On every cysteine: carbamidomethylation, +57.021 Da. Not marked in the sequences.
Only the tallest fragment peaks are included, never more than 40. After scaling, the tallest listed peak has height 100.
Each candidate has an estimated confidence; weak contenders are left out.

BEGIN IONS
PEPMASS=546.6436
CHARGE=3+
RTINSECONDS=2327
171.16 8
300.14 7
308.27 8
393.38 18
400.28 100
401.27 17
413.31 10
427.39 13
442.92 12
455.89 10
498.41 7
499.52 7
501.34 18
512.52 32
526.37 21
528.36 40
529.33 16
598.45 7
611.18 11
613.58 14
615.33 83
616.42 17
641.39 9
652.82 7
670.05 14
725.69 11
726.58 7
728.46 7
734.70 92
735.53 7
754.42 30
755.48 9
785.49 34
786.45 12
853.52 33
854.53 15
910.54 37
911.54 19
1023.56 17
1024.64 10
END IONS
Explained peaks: b2 (171.16); b3 (300.14); y5++ (308.27); y7++ (393.38); y3 (400.28); y3 13C (401.27); b4 (413.31); b8++ (427.39); y8++ (442.92); b9++ (455.89); a5 (498.41); b10++ (512.52); b5 (526.37); y4 (528.36); y4 13C (529.33); y5-NH3 (598.45); y11++ (613.58); y5 (615.33); y5 13C (616.42); b6 (641.39); y12++ (670.05); y6 (728.46); y13++ (734.70); b7 (754.42); b7 13C (755.48); y7 (785.49); y7 13C (786.45); b8 (853.52); b8 13C (854.53); b9 (910.54); b9 13C (911.54); b10 (1023.56); b10 13C (1024.64)
Peptide call: AVELLDLVGISQPQR - secure
Modified residues: none
Molecular formula: C72H124N20O23
Calculated monoisotopic mass: 1636.9148 Da
Precursor mass error: -3.6 ppm
Share of listed intensity explained: 92%
Bonds covered: 11 of 14
From protein: Oligopeptide transport ATP-binding protein OppD (oppD, P9WQJ5)
Protein positions: 132-146
Taxon: Mycobacterium tuberculosis
Order not shown by the fragments: A1-V2, P13-R15

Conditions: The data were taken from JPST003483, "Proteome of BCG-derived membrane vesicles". Organism(s): Mycobacterium tuberculosis variant bovis BCG. Vesicle proteins (10 µg) separated by 12% SDS-PAGE, Coomassie stained, 4 gel pieces per lane excised, reduced, alkylated, trypsin in-gel digested; nanoLC-MS/MS on Orbitrap Velos Pro with Advance UHPLC. Sample details: strain: BCG; material: membrane vesicles; extract: SDS-PAGE in-gel tryptic digest. Enzymatic digestion was performed using trypsin. Mass spectrometer used: LTQ Orbitrap Velos Pro. Fragment m/z values are accurate only to about 0.5.